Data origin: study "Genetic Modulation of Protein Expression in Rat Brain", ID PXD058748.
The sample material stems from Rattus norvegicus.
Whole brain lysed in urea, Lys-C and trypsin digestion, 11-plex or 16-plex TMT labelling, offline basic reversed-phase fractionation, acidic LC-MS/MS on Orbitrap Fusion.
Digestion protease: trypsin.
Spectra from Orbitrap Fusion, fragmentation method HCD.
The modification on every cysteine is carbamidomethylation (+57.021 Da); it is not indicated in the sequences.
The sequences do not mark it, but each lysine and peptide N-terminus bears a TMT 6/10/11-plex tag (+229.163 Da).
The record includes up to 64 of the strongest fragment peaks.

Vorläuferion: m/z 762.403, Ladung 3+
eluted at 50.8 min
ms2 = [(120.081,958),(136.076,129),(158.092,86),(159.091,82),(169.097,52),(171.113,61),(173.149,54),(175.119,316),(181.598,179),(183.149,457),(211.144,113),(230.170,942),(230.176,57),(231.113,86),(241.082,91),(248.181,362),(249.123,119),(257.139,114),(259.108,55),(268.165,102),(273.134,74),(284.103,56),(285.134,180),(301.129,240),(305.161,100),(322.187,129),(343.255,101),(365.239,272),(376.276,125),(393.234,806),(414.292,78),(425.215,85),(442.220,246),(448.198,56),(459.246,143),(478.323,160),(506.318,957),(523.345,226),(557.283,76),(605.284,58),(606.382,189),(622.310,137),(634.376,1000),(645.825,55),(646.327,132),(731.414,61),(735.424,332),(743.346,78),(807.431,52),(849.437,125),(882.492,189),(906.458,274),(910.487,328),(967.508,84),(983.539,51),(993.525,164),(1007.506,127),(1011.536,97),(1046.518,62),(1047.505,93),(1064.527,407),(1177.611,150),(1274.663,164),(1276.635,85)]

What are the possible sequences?
YLQEFTPLGTGGGLYHFR
Est. probability: 0.99

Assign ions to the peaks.
immonium F (120.081); immonium Y (136.076); y1-17 (158.092); internal-LG (171.113); y1 (175.119); internal-PL-28 (183.149); internal-PL (211.144); tag ion (230.170); internal-FT-18 (231.113); internal-FT (249.123); internal-HF-28 (257.139); internal-PLG (268.165); internal-YH-28 (273.134); internal-HF (285.134); internal-YH (301.129); y2-17 (305.161); y2 (322.187); a1 (365.239); b1 (393.234); y3-17 (442.220); internal-YHF (448.198); y3 (459.246); a2 (478.323); b2 (506.318); y4-17 (605.284); a3 (606.382); y4 (622.310); b3 (634.376); y7 (849.437); a5 (882.492); y8 (906.458); b5 (910.487); a6 (983.539); b6-18 (993.525); y9 (1007.506); b6 (1011.536); y10-18 (1046.518); y10-17 (1047.505); y10 (1064.527); y11 (1177.611); y12 (1274.663)

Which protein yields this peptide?
Mannose-1-phosphate guanylyltransferase regulatory subunit alpha (Gmppa, Q5XIC1), residues 82 to 99.

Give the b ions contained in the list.
b1, b2, b3, b5 and b6.

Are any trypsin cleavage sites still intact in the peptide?
None present.